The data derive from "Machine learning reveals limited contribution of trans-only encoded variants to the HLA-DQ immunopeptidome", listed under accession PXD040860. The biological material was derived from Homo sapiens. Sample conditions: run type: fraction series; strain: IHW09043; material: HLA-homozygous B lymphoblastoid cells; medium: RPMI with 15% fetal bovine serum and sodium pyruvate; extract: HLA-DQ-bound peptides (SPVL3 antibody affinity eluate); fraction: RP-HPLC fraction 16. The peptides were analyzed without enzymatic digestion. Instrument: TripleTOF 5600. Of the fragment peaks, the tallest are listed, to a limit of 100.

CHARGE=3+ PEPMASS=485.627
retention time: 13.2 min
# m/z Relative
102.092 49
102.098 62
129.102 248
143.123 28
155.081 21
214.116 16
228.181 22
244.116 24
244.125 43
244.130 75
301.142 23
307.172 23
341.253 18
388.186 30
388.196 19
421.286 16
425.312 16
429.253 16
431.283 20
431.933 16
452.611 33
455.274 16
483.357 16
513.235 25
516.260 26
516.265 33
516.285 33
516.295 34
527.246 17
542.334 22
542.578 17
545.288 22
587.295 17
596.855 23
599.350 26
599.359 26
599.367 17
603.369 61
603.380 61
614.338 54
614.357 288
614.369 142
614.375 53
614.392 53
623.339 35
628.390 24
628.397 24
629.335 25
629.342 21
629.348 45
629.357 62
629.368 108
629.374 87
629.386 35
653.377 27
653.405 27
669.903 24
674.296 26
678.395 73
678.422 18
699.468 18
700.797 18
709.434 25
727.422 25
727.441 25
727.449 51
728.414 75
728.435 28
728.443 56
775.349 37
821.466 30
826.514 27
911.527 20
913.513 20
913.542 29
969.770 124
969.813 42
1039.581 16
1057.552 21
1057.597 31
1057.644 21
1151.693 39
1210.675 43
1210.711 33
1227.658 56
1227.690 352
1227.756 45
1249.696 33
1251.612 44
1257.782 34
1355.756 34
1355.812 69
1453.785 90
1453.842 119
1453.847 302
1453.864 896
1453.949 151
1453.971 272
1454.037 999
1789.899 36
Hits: {"VKGIGSGKVLKSGPQ": "almost certain"}
PTMs: none; Chemical formula: C64H115N19O19; Theoretical neutral mass: 1453.8617 Da; Matched intensity: 20%; Bond coverage: 11 of 14; Protein match: Legumain (LGMN, Q99538); Protein positions: 124-138; Taxon: Homo sapiens; Observed mass: 1453.859 Da; Residues the ladder does not order: G3-I4, G5-S6, P14-Q15
Fragment ions: 244.130 = y2, 301.142 = y3, 388.186 = y4, 452.611 = y14+++, 516.285 = y5, 542.334 = b6, 599.350 = b7, 614.357 = y13++, 629.357 = y6, 669.903 = y14-NH3++, 678.395 = y14++, 709.434 = b8-H2O, 727.449 = b8, 728.435 = y7, 826.514 = b9, 913.542 = y9, 1039.581 = y11-H2O, 1057.597 = y11, 1210.675 = y13-NH3, 1227.690 = y13, 1355.812 = y14